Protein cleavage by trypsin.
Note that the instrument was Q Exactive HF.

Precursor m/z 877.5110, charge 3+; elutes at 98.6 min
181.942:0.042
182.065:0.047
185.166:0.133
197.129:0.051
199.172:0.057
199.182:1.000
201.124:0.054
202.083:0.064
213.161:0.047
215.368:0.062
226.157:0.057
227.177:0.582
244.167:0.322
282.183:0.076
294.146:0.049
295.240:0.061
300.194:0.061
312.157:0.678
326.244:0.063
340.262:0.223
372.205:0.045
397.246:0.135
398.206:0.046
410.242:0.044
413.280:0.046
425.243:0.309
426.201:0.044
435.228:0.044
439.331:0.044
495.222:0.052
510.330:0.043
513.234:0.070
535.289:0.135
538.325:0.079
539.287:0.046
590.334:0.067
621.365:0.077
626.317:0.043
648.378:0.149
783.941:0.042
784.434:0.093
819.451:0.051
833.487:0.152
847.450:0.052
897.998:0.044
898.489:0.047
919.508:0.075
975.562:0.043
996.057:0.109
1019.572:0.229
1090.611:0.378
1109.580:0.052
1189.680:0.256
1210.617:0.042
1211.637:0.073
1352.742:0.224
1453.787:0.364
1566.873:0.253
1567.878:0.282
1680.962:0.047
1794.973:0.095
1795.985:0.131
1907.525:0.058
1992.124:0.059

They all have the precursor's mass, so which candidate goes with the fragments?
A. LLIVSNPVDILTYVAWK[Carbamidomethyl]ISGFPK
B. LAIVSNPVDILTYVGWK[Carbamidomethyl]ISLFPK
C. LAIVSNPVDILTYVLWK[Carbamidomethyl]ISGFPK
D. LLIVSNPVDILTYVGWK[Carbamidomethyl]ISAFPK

Pick A, LLIVSNPVDILTYVAWK[Carbamidomethyl]ISGFPK. Totals of matched b and y ions: 17 for A, 2 for B, 5 for C and 13 for D.

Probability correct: 90%
Fragment assignments: 199.182 -> a2 | 312.157 -> internal-PVD | 227.177 -> b2 | 1090.611 -> y9 | 1453.787 -> y12 | 244.167 -> y2 | 425.243 -> internal-PVDI | 1567.878 -> y13 iso1 | 1189.680 -> y10 | 1566.873 -> y13 | 1019.572 -> y8 | 1352.742 -> y11 | 340.262 -> b3 | 833.487 -> y7 | 648.378 -> y6 | 535.289 -> y5 | 185.166 -> internal-IV-CO | 1795.985 -> y15 iso1 | 996.057 -> y17²⁺ | 1794.973 -> y15 | 538.325 -> internal-PVDIL | 282.183 -> internal-IVS-H2O | 202.083 -> internal-SN | 326.244 -> internal-LIV | 300.194 -> internal-IVS | 226.157 -> y2-H2O | 201.124 -> internal-IS | 197.129 -> internal-PV | 213.161 -> internal-IV | 413.280 -> internal-LIVS | 398.206 -> internal-VSNP | 372.205 -> internal-WK[Carbamidomethyl] | 435.228 -> internal-TYVA | 426.201 -> internal-NPVD | 439.331 -> b4 | 897.998 -> y15²⁺ | 783.941 -> y13²⁺